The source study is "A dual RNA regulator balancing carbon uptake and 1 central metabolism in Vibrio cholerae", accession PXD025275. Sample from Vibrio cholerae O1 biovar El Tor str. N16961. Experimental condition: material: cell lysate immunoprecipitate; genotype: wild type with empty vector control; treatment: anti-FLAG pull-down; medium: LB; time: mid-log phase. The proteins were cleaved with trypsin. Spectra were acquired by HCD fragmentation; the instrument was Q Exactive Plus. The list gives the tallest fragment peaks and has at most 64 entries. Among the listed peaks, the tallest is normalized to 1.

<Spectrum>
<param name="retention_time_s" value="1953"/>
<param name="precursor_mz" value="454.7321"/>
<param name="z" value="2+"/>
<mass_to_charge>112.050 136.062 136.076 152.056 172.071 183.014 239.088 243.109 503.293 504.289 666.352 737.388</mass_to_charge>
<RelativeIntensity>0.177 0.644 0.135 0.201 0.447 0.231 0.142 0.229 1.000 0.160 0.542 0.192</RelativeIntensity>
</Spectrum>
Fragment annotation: y5 503.293 | y6 666.352 | y7 737.388 | b2 172.071 | b3 243.109 | imm. Y 136.076
Likeliest peptide: GNAYGLSAR (prob. 90%)
Monoisotopic mass: 907.4512 Da
Error: -1.7 ppm
Matched intensity: 62%
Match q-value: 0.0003
Organism: Vibrio cholerae
Precursor neutral mass: 907.450 Da
Residues the ladder does not order: G1-N2, G5-R9